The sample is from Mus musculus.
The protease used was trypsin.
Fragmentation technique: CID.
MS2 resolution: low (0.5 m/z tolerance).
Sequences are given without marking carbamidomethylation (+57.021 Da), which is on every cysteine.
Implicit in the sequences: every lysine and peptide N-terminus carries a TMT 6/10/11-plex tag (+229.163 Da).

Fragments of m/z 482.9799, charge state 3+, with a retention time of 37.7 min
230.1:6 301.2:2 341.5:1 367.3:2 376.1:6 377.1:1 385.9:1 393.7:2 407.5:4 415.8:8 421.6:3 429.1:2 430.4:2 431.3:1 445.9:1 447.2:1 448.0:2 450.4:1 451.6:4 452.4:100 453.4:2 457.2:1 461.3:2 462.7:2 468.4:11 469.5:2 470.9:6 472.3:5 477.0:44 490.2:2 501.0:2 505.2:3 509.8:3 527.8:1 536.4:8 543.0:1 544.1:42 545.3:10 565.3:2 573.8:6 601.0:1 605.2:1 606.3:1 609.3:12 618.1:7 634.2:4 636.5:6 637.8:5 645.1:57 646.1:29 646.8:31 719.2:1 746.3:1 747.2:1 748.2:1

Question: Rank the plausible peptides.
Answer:
- AQDGLKK (prob. 98%)

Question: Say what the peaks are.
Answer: 376.1 y1, 377.1 y1 isotope, 452.4 y4^2+, 477.0 precursor-H2O^3+, 509.8 y5^2+, 536.4 b6^2+, 544.1 b3, 545.3 b3 isotope, 573.8 y6^2+

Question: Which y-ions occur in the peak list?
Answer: y1, y4, y5 and y6.

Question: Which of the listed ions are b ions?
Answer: b3 and b6.

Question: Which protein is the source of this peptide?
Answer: Guanylate cyclase soluble subunit alpha-1 (Gucy1a1, Q9ERL9), residues 421 to 427 (not unique: other genes encoding it, 1).